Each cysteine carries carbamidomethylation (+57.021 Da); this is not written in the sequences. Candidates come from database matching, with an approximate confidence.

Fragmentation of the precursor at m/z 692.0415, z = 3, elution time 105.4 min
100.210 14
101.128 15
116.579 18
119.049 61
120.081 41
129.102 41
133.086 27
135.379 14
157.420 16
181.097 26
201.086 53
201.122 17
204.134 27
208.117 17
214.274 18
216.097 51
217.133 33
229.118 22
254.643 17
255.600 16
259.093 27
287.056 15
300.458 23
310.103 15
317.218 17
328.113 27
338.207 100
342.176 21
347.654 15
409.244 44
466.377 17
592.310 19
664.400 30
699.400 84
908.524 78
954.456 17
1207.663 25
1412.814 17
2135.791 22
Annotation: 204.134: y2 +GK, 317.218: y3 +L, 664.400: y6 +SFI, 908.524: y8 +PF, 1207.663: y11 +PTT, 338.207: b3 +(pyro)-QLL, 409.244: b4 +A, 129.102: y1-H2O, 592.310: int PFSFI, 120.081: F immonium
Ranking:
#1 (pyro)-QLLAEESLPTTPFSFILGK - very likely, 90%
Modifications: cyclisation to pyroglutamate on the N-terminus
Calculated mass: 2073.1034 Da
Precursor error: -0.4 ppm
Intensity explained: 36%
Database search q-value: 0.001
Measured neutral mass: 2073.103 Da

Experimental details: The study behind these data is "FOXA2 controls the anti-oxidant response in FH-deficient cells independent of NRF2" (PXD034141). Derived from Mus musculus. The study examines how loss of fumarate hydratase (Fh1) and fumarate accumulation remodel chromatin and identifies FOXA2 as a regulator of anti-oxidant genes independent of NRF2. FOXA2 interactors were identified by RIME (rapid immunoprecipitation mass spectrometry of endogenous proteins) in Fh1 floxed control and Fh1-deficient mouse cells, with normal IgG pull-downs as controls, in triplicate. Sample conditions: strain: Fh1-/- clone 1 cell line; material: cells; genotype: Fh1 knockout; time: 48 hours culture; extract: RIME immunoprecipitation, on-bead tryptic digest. Proteolysis: trypsin. Instrument: Q Exactive HF; fragmentation: HCD.